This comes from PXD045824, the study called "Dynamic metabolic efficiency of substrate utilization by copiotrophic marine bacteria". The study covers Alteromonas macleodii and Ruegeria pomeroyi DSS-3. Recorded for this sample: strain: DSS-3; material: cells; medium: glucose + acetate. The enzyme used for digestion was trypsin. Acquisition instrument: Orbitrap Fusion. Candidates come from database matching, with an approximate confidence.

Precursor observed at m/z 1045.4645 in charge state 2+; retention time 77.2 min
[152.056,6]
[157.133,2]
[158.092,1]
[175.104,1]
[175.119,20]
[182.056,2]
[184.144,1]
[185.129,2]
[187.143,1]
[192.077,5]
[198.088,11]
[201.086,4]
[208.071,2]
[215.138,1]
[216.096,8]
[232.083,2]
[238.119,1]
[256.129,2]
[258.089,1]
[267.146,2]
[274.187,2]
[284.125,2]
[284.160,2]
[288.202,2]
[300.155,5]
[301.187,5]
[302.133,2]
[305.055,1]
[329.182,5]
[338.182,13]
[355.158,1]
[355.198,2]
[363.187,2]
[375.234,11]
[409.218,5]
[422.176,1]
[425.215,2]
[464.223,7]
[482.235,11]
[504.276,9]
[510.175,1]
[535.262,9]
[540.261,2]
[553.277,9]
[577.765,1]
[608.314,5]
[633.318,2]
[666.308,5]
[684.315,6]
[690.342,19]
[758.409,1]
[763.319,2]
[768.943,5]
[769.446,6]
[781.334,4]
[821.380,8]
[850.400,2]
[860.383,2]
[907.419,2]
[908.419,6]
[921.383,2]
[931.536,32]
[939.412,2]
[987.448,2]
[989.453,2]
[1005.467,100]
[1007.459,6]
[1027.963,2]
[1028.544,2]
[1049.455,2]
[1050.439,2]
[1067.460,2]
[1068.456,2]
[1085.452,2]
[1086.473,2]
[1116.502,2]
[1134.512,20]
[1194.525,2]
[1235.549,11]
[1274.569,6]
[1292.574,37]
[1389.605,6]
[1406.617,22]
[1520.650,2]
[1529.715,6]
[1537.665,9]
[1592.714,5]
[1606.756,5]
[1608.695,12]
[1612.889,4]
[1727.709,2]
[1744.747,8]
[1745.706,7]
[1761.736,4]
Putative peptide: GSALH[Oxidation]AMNGTEPSMGEESIR
P(correct): 0.99
PTMs: oxidation on H5
Mass error: -2.9 ppm
From protein: Elongation factor Tu (tuf1, Q5LMR5)
Observed mass: 2088.914 Da
Interpreted peaks:
int AL-28 157.133
y1-17 158.092
y1 175.119
int AL 185.129
b3-18 198.088
b3 216.096
int LH[Oxidation] 267.146
y2 288.202
a4 301.187
b4 329.182
int ALH[Oxidation] 338.182
y3 375.234
int ALH[Oxidation]A 409.218
int SALH[Oxidation] 425.215
b5-18 464.223
b5 482.235
y4 504.276
b6-18 535.262
b6 553.277
y5 633.318
b7-18 666.308
b7 684.315
y6 690.342
b8-17 781.334
y7 821.380
y8 908.419
y9-18 987.448
y9 1005.467
b11-18 1067.460
b11-18+i 1068.456
b11 1085.452
y10-18 1116.502
y10 1134.512
y11 1235.549
y12-18 1274.569
y12 1292.574
y13-17 1389.605
y13 1406.617
y14-17 1520.650
y14 1537.665
y15 1608.695
y16-17 1744.747
y16 1761.736